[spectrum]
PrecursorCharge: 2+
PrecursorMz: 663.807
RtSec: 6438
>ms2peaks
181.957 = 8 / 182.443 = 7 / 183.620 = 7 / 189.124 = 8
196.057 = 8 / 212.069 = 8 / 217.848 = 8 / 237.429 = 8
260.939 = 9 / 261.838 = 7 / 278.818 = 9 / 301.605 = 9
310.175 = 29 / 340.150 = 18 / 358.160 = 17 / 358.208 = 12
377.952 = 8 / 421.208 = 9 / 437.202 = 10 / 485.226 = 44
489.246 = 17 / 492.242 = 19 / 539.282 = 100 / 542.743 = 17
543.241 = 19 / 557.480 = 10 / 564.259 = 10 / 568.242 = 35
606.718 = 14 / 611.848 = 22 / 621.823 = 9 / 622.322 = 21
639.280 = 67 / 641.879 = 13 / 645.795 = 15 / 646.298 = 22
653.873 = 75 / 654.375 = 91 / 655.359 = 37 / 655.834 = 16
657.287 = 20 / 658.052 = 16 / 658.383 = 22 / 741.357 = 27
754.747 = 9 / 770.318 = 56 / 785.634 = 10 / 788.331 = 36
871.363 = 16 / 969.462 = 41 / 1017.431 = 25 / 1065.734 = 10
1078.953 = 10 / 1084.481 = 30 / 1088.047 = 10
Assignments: y2 +KY = 310.175; y4 +TQ = 539.282; y6 +AM = 741.357; y8 +PM = 969.462; y8^2 = 485.226; y9 +D = 1084.481; y9^2 = 542.743; b3 +ELD = 358.160; b6 +PMA = 657.287; b7 +M = 788.331; b9 +TQ = 1017.431; y3-17 = 421.208; b3-18 = 340.150; b4-18 = 437.202; b5-18 = 568.242; b6-18 = 639.280; b7-18 = 770.318; b8-18 = 871.363; b10-18^2 = 564.259; internal TQK = 358.208; internal MTQK = 489.246; y9^2 iso1 = 543.241
Putative peptide: ELDPMAMTQKY
Probability: 99%
Modified residues: none
Elemental formula: C57H91N13O19S2
Intensity explained: 54%
Bond coverage: 6 of 10
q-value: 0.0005
Source protein: Splicing factor 3B subunit 2 (SF3B2, Q13435)
Residues: 834-844
Protein's organism: Homo sapiens
Neutral mass: 1325.599 Da
Residues the ladder does not order: E1-L2, P4-M5, T8-Q9, K10-Y11

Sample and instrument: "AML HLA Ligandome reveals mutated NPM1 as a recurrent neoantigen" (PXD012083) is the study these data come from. The specimen is from Homo sapiens. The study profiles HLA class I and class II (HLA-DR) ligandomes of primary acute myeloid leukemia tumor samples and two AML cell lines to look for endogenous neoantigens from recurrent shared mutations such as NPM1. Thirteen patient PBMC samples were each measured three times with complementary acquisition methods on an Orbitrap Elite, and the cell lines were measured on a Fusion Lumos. Sample conditions: material: peripheral blood mononuclear cells; clinical group: acute myeloid leukemia; extract: HLA-bound peptides (immunoprecipitation). These peptides were analyzed without prior protease digestion. The data were collected using CID fragmentation.